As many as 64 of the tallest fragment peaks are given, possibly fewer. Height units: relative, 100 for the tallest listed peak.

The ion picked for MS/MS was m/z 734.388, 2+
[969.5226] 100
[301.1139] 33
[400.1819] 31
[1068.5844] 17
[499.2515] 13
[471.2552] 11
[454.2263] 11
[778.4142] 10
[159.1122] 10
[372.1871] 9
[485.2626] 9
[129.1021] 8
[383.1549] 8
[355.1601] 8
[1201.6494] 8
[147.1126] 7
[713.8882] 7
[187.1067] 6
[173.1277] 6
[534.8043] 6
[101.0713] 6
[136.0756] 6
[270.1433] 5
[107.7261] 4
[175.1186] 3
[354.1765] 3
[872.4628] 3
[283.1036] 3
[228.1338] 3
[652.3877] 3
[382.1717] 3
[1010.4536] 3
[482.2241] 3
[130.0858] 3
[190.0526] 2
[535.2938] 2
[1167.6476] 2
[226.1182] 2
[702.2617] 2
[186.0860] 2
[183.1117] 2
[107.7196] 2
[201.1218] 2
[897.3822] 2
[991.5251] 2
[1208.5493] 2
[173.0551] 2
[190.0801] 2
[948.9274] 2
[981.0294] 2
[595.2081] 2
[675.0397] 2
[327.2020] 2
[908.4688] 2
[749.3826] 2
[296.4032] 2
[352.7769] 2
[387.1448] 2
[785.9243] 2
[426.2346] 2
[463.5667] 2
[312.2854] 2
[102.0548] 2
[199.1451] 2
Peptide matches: {"ELQQPPDTLDALK": "high"}
Modifications: none
Molecular formula: C64H106N16O23
Calculated monoisotopic mass: 1466.7617 Da
Matched intensity: 39%
Backbone bonds with an ion: 3 of 12
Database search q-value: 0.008
Stretches of unproven order: E1-Q4, P6-L12
Peak assignments:
* 147.11 = y_1
* 872.46 = y_8
* 969.52 = y_9
* 485.26 = y_9++
* 499.25 = b_4
* 129.10 = y_1-H2O
* 130.09 = y_1-NH3
* 482.22 = b_4-NH3
* 102.05 = a_1
* 471.26 = a_4
* 354.18 = int QQP
* 101.07 = imm Q

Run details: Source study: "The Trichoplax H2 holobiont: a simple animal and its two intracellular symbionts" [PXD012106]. Sample from Trichoplax sp. H2. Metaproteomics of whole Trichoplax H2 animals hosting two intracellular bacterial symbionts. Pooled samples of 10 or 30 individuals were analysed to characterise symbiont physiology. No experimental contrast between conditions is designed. Sample conditions: material: whole animals. Proteolytic enzyme: trypsin. Tandem mass spectra were obtained on Q Exactive by means of HCD fragmentation.